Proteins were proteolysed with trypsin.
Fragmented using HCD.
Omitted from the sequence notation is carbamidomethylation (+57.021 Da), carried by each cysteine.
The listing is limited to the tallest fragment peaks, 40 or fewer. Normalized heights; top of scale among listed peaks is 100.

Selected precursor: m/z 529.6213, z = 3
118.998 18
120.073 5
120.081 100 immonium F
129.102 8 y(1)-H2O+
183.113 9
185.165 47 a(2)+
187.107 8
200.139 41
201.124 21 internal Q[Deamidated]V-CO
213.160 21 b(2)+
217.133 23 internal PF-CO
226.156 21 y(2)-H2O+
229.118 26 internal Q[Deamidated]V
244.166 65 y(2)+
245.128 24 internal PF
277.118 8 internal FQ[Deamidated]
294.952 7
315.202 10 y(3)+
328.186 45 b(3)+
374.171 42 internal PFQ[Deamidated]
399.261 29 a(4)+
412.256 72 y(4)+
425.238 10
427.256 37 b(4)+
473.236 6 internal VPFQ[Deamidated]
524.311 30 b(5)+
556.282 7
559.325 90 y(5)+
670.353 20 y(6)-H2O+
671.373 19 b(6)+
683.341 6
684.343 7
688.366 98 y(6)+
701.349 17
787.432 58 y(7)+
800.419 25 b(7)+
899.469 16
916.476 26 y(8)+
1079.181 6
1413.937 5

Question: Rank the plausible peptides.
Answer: LVDVPFQ[Deamidated]VEFPAPK
P(correct): 0.99

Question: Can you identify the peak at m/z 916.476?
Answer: The peak at m/z 916.476 is y(8)+: the last 8 residues (QVEFPAPK), charge 1+.

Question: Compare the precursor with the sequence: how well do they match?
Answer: Computed m/z 529.6203, giving +1.8 ppm error.

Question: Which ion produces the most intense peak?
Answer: The peak at m/z 120.081 is immonium F: the immonium ion of phenylalanine.

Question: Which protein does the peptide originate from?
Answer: Amyloid beta precursor protein binding family B member 1 (APBB1, O00213), residues 523 to 536.